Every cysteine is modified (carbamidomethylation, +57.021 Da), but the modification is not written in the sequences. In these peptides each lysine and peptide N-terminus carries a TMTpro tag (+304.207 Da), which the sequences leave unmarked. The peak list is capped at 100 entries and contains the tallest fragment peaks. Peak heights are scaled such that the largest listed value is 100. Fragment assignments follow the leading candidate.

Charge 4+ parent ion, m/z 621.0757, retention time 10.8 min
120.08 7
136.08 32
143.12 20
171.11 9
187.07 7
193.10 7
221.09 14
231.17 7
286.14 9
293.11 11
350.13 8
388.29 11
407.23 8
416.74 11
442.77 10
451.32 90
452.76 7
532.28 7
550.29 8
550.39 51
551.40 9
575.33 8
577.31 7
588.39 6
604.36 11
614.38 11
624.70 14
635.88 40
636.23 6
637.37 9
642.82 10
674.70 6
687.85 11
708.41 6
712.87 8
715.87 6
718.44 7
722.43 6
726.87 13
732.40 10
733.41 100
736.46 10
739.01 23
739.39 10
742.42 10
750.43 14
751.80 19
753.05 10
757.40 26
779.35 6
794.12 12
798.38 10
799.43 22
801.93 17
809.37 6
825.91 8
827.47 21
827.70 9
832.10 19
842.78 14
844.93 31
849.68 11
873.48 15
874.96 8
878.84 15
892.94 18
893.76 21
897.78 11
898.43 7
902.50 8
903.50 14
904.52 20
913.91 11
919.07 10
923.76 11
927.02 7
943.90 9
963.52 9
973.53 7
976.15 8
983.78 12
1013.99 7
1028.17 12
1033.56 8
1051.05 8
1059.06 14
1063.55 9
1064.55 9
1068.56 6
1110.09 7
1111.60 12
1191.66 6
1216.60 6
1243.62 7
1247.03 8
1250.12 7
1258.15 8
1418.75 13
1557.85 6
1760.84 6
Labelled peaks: 451.32 is y1 +K | 550.39 is y2 +V | 736.46 is y4 +DA | 1418.75 is y10 | 874.96 is y13^2+ +VAC | 604.36 is b3 +ADI | 733.41 is b4 +E | 903.50 is b6 +VA | 1063.55 is b7 +C | 718.44 is y4-H2O | 286.14 is int. GID | 350.13 is int. GYE | 136.08 is imm. Y | 1064.55 is b7 isotope
Sequence: ADIEVACYGYEGIDAVK (0.90)
Elemental formula: C98[13C]14H175N21[15N]4O35S
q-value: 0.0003
Protein's organism: Homo sapiens
Neutral mass: 2480.274 Da

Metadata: Biological source: Homo sapiens. Recorded for this sample: run type: fraction series; material: spinal cord tissue; extract: high-pH reversed-phase peptide fraction; fraction: 62. Digest: trypsin. Note that the data were acquired on Orbitrap Astral with HCD fragmentation.